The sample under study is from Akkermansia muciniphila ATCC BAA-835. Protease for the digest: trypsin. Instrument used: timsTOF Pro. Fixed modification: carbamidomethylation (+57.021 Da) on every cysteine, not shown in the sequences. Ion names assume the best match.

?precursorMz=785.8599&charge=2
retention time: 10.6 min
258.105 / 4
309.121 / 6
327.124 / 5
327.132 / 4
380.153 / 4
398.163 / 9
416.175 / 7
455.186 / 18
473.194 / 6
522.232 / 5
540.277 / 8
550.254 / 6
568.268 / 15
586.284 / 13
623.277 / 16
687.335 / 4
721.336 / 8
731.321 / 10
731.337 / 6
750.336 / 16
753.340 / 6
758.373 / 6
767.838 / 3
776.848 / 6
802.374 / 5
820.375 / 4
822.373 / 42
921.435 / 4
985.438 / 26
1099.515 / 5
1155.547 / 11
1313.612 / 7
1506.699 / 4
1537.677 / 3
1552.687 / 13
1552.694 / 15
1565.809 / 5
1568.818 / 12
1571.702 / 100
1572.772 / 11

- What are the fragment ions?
  522.232: y4
623.277: y5
822.373: y7
985.438: y8
1155.547: y10
1313.612: y12
721.336: y13^2
258.105: b2
416.175: b4
473.194: b5
586.284: b6
820.375: b8
687.335: y6-CH4SO
758.373: y7-CH4SO
921.435: y8-CH4SO
327.132: b3-H2O
398.163: b4-H2O
455.186: b5-H2O
568.268: b6-H2O
731.337: b7-H2O
802.374: b8-H2O
776.848: parent-H2O^2

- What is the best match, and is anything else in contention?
  EQSAGLYAQTM(+15.99)AER (near certain)

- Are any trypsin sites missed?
  No site was missed.

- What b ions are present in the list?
  b2, b4, b5, b6 and b8.